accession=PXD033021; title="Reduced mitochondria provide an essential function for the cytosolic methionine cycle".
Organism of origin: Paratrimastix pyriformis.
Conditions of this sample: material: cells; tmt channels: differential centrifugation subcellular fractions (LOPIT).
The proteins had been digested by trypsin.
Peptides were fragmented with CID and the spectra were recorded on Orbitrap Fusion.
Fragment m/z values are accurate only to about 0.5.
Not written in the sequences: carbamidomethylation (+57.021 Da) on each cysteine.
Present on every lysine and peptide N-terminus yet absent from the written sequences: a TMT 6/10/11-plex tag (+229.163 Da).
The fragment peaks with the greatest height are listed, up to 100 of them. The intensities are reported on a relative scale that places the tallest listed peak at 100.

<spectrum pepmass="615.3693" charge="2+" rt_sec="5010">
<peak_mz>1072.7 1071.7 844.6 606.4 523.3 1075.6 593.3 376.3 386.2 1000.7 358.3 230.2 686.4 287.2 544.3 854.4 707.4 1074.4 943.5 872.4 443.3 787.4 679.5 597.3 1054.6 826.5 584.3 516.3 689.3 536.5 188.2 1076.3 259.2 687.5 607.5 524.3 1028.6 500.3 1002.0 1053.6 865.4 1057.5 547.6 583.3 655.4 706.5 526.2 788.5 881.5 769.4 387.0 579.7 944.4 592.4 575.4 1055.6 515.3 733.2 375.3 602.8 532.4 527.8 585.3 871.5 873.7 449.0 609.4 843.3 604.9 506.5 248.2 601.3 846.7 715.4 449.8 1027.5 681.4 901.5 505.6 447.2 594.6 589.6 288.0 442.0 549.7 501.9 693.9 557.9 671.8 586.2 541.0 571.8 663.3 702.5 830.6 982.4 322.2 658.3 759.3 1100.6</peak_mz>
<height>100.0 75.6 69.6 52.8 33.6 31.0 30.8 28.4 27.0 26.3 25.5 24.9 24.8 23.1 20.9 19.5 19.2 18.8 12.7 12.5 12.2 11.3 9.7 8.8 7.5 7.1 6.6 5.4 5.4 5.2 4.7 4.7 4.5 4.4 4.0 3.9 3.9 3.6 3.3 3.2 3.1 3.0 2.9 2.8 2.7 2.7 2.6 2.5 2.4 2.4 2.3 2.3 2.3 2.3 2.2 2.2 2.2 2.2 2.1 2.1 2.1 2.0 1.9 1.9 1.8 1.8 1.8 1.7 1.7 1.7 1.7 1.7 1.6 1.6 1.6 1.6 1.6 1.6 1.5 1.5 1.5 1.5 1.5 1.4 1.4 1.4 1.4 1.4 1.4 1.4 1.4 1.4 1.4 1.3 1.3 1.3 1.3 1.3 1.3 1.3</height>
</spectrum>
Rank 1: GVGTYFK
ID confidence: 0.99
Calculated mass: 1228.7222 Da
Precursor error: +1.5 ppm
Matched intensity: 46%
Backbone bonds with an ion: 6 of 6
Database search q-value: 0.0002
Taxon: Paratrimastix pyriformis
Observed mass: 1228.724 Da
Assigned peaks:
* 259.2 = a1
* 287.2 = b1
* 358.3 = a2 or y1-H2O
* 376.3 = y1
* 386.2 = b2
* 443.3 = b3
* 516.3 = a4
* 523.3 = y2
* 524.3 = y2 13C
* 526.2 = b4-H2O
* 544.3 = b4
* 606.4 = p-H2O 2+
* 686.4 = y3
* 687.5 = y3 13C
* 689.3 = b5-H2O
* 707.4 = b5
* 769.4 = y4-H2O
* 787.4 = y4
* 788.5 = y4 13C
* 844.6 = y5
* 854.4 = b6
* 943.5 = y6
* 944.4 = y6 13C